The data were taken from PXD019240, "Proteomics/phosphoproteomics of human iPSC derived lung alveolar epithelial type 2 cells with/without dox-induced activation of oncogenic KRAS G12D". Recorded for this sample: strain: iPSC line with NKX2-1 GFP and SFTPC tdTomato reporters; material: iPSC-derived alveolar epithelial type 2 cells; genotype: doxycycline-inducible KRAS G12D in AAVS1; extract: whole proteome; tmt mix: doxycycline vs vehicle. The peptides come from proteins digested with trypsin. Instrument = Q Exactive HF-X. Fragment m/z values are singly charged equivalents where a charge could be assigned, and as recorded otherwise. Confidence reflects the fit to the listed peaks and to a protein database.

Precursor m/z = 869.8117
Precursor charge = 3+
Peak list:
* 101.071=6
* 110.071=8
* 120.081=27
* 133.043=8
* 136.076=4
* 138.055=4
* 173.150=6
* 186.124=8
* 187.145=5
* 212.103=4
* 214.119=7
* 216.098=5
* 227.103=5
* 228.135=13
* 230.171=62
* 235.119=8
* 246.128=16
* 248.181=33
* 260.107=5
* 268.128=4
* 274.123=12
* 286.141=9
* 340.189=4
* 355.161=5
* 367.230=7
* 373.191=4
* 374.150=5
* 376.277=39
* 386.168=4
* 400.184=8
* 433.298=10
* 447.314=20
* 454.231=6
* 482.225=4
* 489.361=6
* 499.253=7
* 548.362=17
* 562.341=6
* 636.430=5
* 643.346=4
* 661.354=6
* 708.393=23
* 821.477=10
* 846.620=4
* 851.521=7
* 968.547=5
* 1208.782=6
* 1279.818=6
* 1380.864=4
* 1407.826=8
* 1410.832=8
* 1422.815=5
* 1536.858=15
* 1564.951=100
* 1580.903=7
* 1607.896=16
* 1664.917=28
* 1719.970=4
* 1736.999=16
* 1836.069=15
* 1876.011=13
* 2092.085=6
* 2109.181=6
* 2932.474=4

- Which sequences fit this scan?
  GDINVC(cam)IVGDPSTAK(tmt)SQFLK(tmt) (secure)

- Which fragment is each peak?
  Q immonium at 101.07, F immonium at 120.08, C(cam) immonium at 133.04, intact tag at 230.17, b3-H2O at 268.13, b3 at 286.14, internal-VC(cam)I at 373.19, internal-NVC(cam) at 374.15, y1 at 376.28, b4 at 400.18, b5-NH3 at 482.23, y2 at 489.36, b5 at 499.25, y3 at 636.43, y5 at 851.52, y6 at 1208.78, y7 at 1279.82, y8 at 1380.86, y10 at 1564.95, y12-NH3 at 1719.97, y12 at 1737.00, y13 at 1836.07, y15 at 2109.18

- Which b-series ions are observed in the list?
  b3, b4 and b5.

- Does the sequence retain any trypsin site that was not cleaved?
  The missed-cleavage count is 1, with no cut after K15.

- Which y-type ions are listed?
  y1, y2, y3, y5, y6, y7, y8, y10, y12, y13 and y15.